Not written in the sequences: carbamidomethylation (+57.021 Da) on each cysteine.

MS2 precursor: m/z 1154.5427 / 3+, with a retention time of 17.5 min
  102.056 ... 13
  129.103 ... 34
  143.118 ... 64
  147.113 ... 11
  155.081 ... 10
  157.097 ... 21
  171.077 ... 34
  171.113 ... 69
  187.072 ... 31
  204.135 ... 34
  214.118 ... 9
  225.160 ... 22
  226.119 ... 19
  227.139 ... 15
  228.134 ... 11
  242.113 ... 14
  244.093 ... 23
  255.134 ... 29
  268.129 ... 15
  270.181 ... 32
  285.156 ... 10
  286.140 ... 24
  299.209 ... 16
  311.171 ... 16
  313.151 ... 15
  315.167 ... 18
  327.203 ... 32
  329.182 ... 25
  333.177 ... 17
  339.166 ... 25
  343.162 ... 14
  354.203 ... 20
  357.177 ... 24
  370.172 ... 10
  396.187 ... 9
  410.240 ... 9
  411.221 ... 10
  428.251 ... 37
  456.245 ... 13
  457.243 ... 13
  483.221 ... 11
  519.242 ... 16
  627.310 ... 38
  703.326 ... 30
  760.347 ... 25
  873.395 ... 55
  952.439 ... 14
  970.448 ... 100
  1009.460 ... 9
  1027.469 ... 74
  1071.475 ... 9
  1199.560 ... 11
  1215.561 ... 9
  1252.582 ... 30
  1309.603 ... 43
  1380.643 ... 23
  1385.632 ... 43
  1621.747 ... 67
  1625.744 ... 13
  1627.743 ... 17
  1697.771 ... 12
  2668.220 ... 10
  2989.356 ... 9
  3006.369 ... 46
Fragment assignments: none made
Peptide: no reliable match
Neutral mass: 3460.606 Da

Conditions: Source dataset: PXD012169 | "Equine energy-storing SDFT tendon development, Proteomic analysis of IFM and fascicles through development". Origin (species): Equus caballus. Conditions of this sample: material: superficial digital flexor tendon fascicles; time: 1-2 years. For digestion, trypsin was used. Spectrometer: Q Exactive.